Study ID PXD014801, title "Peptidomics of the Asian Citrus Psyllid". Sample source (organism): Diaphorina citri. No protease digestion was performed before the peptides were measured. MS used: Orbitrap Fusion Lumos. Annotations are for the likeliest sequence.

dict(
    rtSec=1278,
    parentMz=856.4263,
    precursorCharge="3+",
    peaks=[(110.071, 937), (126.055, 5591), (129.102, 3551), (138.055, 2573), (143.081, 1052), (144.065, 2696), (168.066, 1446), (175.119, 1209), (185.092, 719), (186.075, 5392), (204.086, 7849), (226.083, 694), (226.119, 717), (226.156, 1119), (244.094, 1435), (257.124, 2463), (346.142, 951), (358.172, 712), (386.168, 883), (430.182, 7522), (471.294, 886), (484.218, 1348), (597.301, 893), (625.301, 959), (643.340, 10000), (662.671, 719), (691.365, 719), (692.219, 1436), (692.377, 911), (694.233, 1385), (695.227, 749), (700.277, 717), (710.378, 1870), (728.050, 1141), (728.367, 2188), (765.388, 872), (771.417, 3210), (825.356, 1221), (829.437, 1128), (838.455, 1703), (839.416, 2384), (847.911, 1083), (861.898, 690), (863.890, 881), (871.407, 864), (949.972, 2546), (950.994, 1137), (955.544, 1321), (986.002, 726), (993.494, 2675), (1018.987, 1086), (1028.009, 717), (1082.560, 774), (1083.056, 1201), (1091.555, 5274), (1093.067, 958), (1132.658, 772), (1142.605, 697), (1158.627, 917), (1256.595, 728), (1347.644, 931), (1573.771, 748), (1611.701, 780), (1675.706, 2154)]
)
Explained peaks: y11 1256.595 | y17++ 949.972 | y18++ +S 993.494 | y20++ +PV 1091.555 | b2 +AA 143.081 | b3 +N 257.124 | b4 +E 386.168 | y1-H2O 129.102 | y20-H2O++ 1082.560 | y20-NH3++ 1083.056 | b17-NH3++ 863.890 | a4 358.172
Proposed sequence: AANEPVSPTKTTNDSETIRASSYK
Est. probability: 90%
Competing matches: -
Mods: none
Error: +2.3 ppm
Explained intensity: 20%
Bond coverage: 6 of 23
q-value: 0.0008